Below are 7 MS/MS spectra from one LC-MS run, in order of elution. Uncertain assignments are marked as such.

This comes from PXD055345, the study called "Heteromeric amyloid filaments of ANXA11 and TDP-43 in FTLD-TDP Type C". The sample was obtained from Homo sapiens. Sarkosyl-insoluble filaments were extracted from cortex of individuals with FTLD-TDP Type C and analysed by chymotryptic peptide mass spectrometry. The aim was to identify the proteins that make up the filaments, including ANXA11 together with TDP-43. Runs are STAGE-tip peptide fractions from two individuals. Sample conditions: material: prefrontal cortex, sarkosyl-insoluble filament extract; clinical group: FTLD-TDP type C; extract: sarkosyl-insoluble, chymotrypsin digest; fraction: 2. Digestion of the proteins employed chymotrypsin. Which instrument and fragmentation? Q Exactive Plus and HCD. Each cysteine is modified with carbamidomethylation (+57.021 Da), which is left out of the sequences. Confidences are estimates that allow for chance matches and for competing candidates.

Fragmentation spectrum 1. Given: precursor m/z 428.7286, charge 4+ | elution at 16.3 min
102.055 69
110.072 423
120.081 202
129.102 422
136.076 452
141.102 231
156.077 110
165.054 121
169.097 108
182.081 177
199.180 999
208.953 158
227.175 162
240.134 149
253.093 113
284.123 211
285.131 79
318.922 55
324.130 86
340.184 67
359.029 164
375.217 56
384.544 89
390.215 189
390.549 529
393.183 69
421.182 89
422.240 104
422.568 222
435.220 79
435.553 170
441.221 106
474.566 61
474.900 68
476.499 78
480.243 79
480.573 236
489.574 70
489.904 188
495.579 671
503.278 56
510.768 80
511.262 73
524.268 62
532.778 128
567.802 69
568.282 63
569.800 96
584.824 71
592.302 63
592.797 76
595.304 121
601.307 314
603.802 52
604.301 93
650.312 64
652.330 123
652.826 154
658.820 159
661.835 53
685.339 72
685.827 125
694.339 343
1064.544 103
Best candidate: LIPADHPSRKKGDNY isolated at M+1
Assignment confidence: 90%
Molecular formula: C75H119N23O23
Explained intensity: 51%
Cleavages seen: 6 of 14
Source protein: Phenylalanine--tRNA ligase, mitochondrial (FARS2, O95363)
Fragment assignments: 110.072 is imm H; 136.076 is imm Y; 141.102 is internal PA-CO; 169.097 is internal PA; 182.081 is y1; 199.180 is a2; 227.175 is b2; 253.093 is internal DH; 284.123 is internal PAD; 324.130 is internal ADH; 421.182 is internal PADH; 495.579 is y13+++; 524.268 is y9-NH3++; 532.778 is y9++; 592.302 is y10-H2O++; 592.797 is y10-NH3++; 601.307 is y10++; 650.312 is y11-NH3++; 658.820 is y11++; 685.339 is y12-H2O++; 685.827 is y12-NH3++; 694.339 is y12++; 1064.544 is y9

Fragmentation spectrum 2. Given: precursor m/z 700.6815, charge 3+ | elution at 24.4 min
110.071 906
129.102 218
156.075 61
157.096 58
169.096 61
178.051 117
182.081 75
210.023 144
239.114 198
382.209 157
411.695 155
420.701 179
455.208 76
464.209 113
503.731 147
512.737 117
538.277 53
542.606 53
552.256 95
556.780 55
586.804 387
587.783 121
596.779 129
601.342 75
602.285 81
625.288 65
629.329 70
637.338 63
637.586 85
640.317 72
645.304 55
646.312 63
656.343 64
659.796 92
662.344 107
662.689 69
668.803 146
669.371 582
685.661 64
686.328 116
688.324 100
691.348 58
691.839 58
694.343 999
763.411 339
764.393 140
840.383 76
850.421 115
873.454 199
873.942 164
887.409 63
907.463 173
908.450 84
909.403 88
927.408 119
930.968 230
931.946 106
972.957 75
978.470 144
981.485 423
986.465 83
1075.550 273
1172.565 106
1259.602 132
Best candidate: HTDSRKDSPPAGSPAGRSIY isolated at M+1
Assignment confidence: 99%
Molecular formula: C88H139N29O31
Explained intensity: 62%
Cleavages seen: 10 of 19
Source protein: E3 ubiquitin-protein ligase parkin (PRKN, O60260)
Fragment assignments: 110.071 is imm H; 169.096 is internal PA; 182.081 is y1; 239.114 is b2; 382.209 is y7++; 411.695 is b7-H2O++; 420.701 is b7++; 455.208 is b8-H2O++; 464.209 is b8++; 503.731 is b9-H2O++; 512.737 is b9++; 538.277 is y11++; 552.256 is b10-H2O++; 586.804 is y12++; 587.783 is b11-H2O++; 596.779 is b11++; 625.288 is b12++; 668.803 is b13++; 694.343 is p-H2O+++; 763.411 is y7; 840.383 is b7; 850.421 is b17-H2O++; 873.454 is y17++; 907.463 is y9; 909.403 is b8-H2O; 930.968 is y18++; 972.957 is y19-NH3++; 981.485 is y19++; 1075.550 is y11

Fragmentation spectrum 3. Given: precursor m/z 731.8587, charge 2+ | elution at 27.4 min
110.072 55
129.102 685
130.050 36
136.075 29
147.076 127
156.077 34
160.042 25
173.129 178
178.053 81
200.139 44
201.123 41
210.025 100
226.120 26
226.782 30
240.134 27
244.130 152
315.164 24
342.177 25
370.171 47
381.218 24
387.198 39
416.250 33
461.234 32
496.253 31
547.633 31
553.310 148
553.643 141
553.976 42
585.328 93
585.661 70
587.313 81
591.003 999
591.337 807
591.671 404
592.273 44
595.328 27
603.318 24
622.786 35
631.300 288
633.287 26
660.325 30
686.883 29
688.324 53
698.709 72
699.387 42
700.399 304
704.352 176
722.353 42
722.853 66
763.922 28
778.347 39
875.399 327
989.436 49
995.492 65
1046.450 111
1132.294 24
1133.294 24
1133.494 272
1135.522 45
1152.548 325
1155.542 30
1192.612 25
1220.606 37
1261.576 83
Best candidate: SIKSGNPGESSRGW isolated at M+1
Assignment confidence: 99%
Molecular formula: C61H96N20O22
Explained intensity: 20%
Cleavages seen: 6 of 13
Source protein: Target of rapamycin complex subunit LST8 (MLST8, Q9BVC4)
Fragment assignments: 173.129 is a2; 201.123 is b2; 387.198 is internal KSGN; 416.250 is b4; 587.313 is b6; 622.786 is y12-NH3++; 631.300 is y12++; 722.353 is p-H2O++; 722.853 is p-H2O++ isotope; 778.347 is y7; 875.399 is y8; 989.436 is y9; 1133.494 is y11

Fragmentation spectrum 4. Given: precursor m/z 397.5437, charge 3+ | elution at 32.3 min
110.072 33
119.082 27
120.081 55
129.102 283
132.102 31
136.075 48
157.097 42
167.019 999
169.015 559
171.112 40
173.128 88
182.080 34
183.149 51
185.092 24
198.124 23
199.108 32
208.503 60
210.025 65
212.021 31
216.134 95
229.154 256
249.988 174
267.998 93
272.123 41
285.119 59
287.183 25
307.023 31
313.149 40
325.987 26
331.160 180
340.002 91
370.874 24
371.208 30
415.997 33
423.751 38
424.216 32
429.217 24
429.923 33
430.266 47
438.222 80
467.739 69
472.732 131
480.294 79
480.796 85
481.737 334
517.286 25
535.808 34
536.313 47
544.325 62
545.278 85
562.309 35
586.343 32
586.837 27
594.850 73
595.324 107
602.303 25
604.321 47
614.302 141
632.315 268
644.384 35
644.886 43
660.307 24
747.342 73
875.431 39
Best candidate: SKDPRYGASPL
Assignment confidence: 99%
Molecular formula: C52H83N15O17
Explained intensity: 28%
Cleavages seen: 5 of 10
Source protein: 85/88 kDa calcium-independent phospholipase A2 (PLA2G6, O60733)
Fragment assignments: 132.102 is y1; 136.075 is imm Y; 198.124 is b2-H2O; 199.108 is b2-NH3; 216.134 is b2; 229.154 is y2; 313.149 is b3-H2O; 331.160 is b3; 429.217 is b8-H2O++; 438.222 is b8++; 472.732 is b9-H2O++; 481.737 is b9++; 545.278 is internal PRYGA; 632.315 is internal PRYGAS; 875.431 is b8

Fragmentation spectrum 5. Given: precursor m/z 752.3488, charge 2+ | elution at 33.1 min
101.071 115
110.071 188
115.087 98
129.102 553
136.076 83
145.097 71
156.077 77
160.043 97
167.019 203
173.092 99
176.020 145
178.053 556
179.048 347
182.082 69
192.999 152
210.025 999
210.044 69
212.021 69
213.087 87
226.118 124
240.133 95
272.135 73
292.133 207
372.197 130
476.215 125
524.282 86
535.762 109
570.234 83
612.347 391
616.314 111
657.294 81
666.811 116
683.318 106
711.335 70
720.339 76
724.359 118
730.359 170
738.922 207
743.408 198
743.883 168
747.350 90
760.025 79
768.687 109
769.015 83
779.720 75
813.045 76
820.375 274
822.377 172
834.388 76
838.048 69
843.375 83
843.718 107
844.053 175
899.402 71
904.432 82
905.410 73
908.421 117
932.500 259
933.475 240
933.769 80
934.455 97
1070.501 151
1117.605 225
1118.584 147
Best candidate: TAMEHISRNNGCL isolated at M+1
Assignment confidence: 75%
Other possibilities: something unlisted - 25%
Fragment assignments: 110.071 is imm H; 145.097 is a2; 173.092 is b2; 292.133 is y2; 535.762 is y9++; 570.234 is b5; 657.294 is y11-NH3++; 683.318 is b6; 820.375 is y7

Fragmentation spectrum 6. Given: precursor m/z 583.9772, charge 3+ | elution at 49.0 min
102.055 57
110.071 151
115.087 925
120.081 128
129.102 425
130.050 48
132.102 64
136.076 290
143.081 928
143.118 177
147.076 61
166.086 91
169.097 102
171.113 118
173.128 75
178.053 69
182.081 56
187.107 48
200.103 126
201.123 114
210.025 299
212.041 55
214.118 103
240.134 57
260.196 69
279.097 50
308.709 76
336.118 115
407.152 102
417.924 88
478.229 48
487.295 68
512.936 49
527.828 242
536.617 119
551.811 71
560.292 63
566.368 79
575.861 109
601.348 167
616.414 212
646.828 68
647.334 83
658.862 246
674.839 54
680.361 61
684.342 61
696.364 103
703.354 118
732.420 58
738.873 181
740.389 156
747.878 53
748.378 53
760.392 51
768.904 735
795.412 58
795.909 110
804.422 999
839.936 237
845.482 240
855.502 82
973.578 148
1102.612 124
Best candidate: AAAGYDVEKNN[Deamidated]SRIKL
Assignment confidence: 70%
Other possibilities: AAAGYDVEKN[Deamidated]NSRIKL - 25%
These differ only in where the modification sits.
Fragment assignments under the best match: 102.055 is imm E; 115.087 is a2; 132.102 is y1; 136.076 is imm Y; 143.081 is b2; 200.103 is internal AAG; 214.118 is b3; 260.196 is y2; 279.097 is internal YD; 308.709 is y5++; 336.118 is internal GYD; 487.295 is y8++; 512.936 is y13+++; 536.617 is y14+++; 551.811 is y9++; 560.292 is y15+++; 601.348 is y10++; 616.414 is y5; 658.862 is y11++; 740.389 is y12++; 760.392 is y13-NH3++; 768.904 is y13++; 795.412 is y14-H2O++; 795.909 is y14-NH3++; 804.422 is y14++; 839.936 is y15++; 845.482 is y7; 973.578 is y8; 1102.612 is y9

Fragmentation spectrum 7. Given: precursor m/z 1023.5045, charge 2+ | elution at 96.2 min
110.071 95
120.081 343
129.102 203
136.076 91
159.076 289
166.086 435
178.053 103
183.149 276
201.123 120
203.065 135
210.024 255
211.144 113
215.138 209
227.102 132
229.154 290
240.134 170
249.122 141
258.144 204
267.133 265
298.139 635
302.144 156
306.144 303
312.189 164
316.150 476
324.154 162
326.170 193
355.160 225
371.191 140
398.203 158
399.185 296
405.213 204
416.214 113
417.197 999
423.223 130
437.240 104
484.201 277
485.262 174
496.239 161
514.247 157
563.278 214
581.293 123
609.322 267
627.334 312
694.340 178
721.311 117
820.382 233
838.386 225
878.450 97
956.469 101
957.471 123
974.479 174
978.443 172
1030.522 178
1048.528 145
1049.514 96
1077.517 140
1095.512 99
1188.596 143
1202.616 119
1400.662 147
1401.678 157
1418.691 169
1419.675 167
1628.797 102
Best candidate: DSLTPLPEQEGPTVGTVGTF isolated at M+1
Assignment confidence: 98%
Molecular formula: C90H141N21O33
Explained intensity: 67%
Cleavages seen: 11 of 19
Source protein: Rap guanine nucleotide exchange factor 4 (RAPGEF4, Q8WZA2)
Fragment assignments: 120.081 is imm F; 159.076 is internal GT; 166.086 is y1; 183.149 is internal PL-CO; 201.123 is internal SL; 203.065 is b2; 211.144 is internal PL; 215.138 is internal LT; 227.102 is internal PE; 240.134 is internal TVG-H2O; 249.122 is y2-H2O; 258.144 is internal TVG; 267.133 is y2; 298.139 is b3-H2O; 306.144 is y3-H2O; 312.189 is internal LTP; 316.150 is b3; 324.154 is y3; 355.160 is internal PEQ; 399.185 is b4-H2O; 405.213 is y4-H2O; 417.197 is b4; 423.223 is y4; 437.240 is internal PLPE; 484.201 is internal PEQE; 496.239 is b5-H2O; 514.247 is b5; 563.278 is y6-H2O; 581.293 is y6; 609.322 is b6-H2O; 627.334 is b6; 694.340 is internal PLPEQE; 878.450 is y9; 1400.662 is y14-H2O; 1418.691 is y14; 1628.797 is y16